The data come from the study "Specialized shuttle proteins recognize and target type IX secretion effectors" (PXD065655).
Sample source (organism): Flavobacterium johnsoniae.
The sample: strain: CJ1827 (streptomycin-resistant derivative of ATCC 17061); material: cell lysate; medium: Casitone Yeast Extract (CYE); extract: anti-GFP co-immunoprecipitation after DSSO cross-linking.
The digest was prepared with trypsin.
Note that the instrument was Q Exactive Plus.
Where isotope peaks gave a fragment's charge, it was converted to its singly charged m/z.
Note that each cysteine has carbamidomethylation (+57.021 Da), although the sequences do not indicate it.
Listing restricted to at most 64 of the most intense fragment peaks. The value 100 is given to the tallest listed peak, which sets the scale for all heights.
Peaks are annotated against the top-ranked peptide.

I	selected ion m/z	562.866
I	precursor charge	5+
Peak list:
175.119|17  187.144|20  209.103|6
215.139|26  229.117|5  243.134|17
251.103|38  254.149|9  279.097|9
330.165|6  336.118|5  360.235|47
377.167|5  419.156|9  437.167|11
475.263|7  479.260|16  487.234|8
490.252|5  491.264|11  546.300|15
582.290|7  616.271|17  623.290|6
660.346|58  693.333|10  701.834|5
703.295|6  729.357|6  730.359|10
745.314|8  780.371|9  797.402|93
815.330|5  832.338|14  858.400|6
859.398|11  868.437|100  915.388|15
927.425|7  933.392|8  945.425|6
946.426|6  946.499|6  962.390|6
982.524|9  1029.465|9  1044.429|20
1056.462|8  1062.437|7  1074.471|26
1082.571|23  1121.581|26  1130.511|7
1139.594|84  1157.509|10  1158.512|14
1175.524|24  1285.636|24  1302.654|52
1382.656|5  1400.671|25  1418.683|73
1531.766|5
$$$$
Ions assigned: none
First choice: unassigned
Precursor neutral mass: 2809.294 Da